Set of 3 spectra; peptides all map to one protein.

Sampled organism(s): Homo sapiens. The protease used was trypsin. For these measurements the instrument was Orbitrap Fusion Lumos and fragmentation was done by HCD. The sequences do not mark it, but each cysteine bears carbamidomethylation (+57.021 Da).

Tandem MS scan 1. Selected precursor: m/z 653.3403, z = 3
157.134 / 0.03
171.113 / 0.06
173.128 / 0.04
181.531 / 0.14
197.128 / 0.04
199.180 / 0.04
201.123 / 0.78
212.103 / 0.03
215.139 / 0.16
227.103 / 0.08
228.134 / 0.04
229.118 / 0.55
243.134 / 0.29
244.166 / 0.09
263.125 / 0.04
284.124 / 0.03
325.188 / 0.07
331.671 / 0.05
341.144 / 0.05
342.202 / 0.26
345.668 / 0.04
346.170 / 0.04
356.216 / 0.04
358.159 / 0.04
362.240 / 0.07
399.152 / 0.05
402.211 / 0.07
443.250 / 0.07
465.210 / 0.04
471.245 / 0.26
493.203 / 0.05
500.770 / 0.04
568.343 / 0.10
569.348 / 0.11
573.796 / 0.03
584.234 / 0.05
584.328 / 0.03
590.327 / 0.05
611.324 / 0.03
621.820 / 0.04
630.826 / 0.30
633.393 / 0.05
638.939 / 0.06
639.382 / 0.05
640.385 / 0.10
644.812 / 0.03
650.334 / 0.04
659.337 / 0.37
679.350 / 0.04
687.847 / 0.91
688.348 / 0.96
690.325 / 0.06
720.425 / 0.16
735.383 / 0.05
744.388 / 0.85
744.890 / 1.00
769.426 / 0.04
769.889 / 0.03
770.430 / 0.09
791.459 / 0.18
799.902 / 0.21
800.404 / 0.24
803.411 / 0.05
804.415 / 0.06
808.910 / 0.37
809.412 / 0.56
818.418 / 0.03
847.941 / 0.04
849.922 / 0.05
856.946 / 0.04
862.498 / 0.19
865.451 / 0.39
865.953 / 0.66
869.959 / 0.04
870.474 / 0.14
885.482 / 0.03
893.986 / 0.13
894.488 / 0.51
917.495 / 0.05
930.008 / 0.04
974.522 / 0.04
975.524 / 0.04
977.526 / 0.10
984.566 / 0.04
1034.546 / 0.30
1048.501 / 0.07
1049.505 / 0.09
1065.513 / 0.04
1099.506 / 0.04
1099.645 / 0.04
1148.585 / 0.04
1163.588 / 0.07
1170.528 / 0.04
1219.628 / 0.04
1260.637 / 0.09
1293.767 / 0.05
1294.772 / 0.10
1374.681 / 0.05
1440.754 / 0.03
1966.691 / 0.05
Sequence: DILELGGPEGDAASGTISKK (prob. 0.99)
Labelled peaks:
- 171.113: int LG
- 197.128: int TI-H2O
- 201.123: a2
- 212.103: int GGP
- 215.139: int TI
- 227.103: int PE
- 228.134: int LGG
- 229.118: b2
- 243.134: int LE
- 284.124: int GPE
- 325.188: int LGGP
- 341.144: int GGPE
- 342.202: b3
- 356.216: int ILE
- 362.240: y3
- 399.152: int PEGD
- 443.250: a4
- 471.245: b4
- 584.328: b5
- 621.820: y13-H2O 2+
- 630.826: y13 2+
- 633.393: y6
- 650.334: y14-H2O 2+
- 659.337: y14 2+
- 687.847: y15 2+
- 688.348: y15 2+ 13C
- 720.425: y7
- 735.383: y16-H2O 2+
- 744.388: y16 2+
- 744.890: y16 2+ 13C
- 791.459: y8
- 799.902: y17-H2O 2+
- 800.404: y17-NH3 2+
- 808.910: y17 2+
- 809.412: y17 2+ 13C
- 856.946: y18-NH3 2+
- 862.498: y9
- 865.451: y18 2+
- 865.953: y18 2+ 13C
- 977.526: y10
- 1034.546: y11
- 1163.588: y12
- 1260.637: y13
- 1374.681: y15

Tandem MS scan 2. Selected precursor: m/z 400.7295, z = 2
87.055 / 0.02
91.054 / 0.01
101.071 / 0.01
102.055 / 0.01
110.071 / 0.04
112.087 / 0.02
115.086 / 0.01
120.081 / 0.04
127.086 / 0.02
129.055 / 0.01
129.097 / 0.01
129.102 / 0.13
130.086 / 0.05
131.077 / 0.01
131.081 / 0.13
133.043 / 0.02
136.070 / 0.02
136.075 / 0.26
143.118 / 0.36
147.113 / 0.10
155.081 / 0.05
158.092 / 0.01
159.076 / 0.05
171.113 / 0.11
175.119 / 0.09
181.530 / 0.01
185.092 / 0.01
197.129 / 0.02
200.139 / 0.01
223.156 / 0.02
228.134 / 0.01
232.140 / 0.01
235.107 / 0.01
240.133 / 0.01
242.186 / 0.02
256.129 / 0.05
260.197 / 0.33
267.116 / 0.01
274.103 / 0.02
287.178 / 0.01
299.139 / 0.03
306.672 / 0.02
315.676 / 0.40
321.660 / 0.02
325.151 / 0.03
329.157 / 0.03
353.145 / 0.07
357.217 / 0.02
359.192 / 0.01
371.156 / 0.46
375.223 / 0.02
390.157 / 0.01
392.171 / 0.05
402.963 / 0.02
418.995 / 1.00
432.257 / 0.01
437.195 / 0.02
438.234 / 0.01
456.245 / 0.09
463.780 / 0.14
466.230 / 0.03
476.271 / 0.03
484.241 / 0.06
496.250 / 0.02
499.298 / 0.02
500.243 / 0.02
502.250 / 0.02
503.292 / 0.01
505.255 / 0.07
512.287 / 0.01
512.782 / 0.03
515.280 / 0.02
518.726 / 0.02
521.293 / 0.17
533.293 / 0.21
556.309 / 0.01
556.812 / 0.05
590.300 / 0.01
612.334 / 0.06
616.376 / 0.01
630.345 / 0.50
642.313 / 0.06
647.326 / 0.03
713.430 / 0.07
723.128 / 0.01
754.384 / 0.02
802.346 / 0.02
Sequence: AVPGTDLK (prob. 0.99)
Labelled peaks:
- 129.102: y1-H2O
- 130.086: y1-NH3
- 143.118: a2
- 147.113: y1
- 171.113: b2
- 242.186: y2-H2O
- 256.129: int PGT
- 260.197: y2
- 274.103: int GTD
- 306.672: y6-H2O 2+
- 315.676: y6 2+
- 357.217: y3-H2O
- 371.156: int PGTD
- 375.223: y3
- 476.271: y4
- 484.241: int PGTDL
- 515.280: y5-H2O
- 533.293: y5
- 612.334: y6-H2O
- 630.345: y6
Probably co-isolated: YYACHLCGR, charge 3, m/z 400.51; its peaks: y1 175.119, y2 232.140, y3 392.171, y4 505.255, y5 642.313, y6 802.346

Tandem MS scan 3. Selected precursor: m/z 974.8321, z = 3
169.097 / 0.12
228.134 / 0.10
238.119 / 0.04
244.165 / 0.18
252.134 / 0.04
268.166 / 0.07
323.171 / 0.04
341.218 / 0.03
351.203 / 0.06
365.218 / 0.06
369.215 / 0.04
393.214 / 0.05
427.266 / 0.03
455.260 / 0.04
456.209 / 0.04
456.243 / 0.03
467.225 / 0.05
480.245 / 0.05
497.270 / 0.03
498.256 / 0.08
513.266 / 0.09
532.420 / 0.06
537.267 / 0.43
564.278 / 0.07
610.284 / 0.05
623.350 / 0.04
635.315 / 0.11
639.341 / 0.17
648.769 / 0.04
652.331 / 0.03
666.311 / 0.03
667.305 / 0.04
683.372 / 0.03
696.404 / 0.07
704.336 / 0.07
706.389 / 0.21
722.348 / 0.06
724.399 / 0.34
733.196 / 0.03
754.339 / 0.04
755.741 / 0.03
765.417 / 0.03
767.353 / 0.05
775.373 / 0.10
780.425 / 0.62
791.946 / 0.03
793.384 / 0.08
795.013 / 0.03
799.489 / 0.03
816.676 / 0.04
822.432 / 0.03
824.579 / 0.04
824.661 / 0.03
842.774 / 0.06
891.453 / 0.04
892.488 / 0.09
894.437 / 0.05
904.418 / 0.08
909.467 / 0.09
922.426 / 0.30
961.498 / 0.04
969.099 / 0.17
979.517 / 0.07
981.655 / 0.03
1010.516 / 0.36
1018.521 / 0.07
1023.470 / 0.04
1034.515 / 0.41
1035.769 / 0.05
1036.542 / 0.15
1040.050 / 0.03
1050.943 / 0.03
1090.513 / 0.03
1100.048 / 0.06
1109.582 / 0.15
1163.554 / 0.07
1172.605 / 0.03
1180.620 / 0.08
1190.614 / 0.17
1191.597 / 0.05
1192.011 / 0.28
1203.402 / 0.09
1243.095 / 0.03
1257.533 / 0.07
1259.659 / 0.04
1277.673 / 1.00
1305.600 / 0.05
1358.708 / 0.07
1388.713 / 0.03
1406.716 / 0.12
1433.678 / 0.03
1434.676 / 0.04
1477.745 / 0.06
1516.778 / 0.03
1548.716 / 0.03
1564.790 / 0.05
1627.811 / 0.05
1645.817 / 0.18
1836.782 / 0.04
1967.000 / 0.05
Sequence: AGVLGGPATPASGPGPASAEPAVTEPGLGPDPK (prob. 0.99)
Labelled peaks:
- 169.097: int PA
- 228.134: b3
- 244.165: y2
- 252.134: int PGP
- 268.166: int PAV
- 323.171: int PGPA
- 341.218: b4
- 369.215: int PAVT
- 427.266: a6
- 455.260: b6
- 456.209: int PASAE
- 456.243: y4
- 467.225: int PASGPG
- 498.256: int PAVTE
- 513.266: y5
- 537.267: int PGLGPD
- 623.350: b8
- 639.341: y13 2+
- 683.372: y7
- 696.404: a9
- 706.389: b9-H2O
- 724.399: b9
- 780.425: y8
- 891.453: y9-H2O
- 892.488: b11
- 909.467: y9
- 979.517: b12
- 1010.516: y10
- 1036.542: b13
- 1100.048: y24 2+
- 1109.582: y11
- 1172.605: b15-H2O
- 1180.620: y12
- 1190.614: b15
- 1259.659: y13-H2O
- 1277.673: y13
- 1358.708: b17
- 1388.713: y14-H2O
- 1406.716: y14
- 1477.745: y15
- 1516.778: b19
- 1564.790: y16
- 1627.811: b20-H2O
- 1645.817: b20

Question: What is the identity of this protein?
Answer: DNA methyltransferase 1-associated protein 1 (DMAP1, Q9NPF5).

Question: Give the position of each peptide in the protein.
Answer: DILELGGPEGDAASGTISKK (9-28), AVPGTDLK (207-214), AGVLGGPATPASGPGPASAEPAVTEPGLGPDPK (401-433).

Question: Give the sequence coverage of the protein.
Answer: Residue count: 61 covered of 467 total (13%).